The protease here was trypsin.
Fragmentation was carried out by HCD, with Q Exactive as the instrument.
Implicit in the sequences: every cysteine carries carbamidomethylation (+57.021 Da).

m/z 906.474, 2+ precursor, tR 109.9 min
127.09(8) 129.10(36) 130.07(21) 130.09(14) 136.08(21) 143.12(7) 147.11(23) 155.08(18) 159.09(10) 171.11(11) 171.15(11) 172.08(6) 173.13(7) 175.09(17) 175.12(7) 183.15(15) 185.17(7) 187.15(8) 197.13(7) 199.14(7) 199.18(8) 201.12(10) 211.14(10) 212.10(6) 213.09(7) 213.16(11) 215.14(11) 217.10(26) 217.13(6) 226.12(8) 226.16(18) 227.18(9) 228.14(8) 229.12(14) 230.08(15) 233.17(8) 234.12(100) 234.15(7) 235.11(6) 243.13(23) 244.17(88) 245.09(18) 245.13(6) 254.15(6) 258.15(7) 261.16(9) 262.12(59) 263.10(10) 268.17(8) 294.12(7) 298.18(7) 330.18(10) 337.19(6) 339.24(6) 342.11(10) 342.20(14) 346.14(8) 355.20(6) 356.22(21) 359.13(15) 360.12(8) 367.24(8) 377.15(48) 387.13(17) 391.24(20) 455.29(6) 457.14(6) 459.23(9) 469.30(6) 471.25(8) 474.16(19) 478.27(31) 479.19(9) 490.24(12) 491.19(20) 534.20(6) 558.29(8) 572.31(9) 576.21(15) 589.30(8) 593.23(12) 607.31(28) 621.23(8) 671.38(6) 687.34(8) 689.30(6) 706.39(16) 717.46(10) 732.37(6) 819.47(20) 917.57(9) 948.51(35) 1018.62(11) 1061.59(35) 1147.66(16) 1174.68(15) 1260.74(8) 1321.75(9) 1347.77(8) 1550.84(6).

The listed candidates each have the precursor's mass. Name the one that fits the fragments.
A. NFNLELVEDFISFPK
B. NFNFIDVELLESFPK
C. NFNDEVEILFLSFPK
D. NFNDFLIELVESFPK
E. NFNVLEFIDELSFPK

Answer: D
How many b and y ions does each candidate match? 5 for A, 7 for B, 7 for C, 13 for D and 6 for E.

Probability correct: 0.90
Matched peaks:
129.10  y1-H2O
130.09  y1-NH3
147.11  y1
185.17  int. LV-CO
199.18  int. LI-CO
201.12  int. VE-CO
213.16  int. LV
215.14  int. IE-CO
217.10  int. SF-H2O
217.13  int. FP-CO
226.16  y2-H2O
227.18  int. LI
229.12  int. VE
230.08  int. ND
233.17  int. FL-CO
234.12  a2
235.11  int. SF
243.13  int. IE
244.17  y2
245.09  b2-NH3
245.13  int. FP
261.16  int. FL
262.12  b2
263.10  int. DF
342.20  int. ELV
356.22  int. LIE
359.13  b3-NH3
377.15  int. FND
391.24  y3
455.29  int. IELV
469.30  int. LIEL
471.25  int. ELVE
474.16  b4-NH3
478.27  y4
490.24  int. NDFL
491.19  b4
589.30  y5-H2O
607.31  y5
621.23  b5-NH3
706.39  y6
819.47  y7
948.51  y8
1061.59  y9
1174.68  y10
1321.75  y11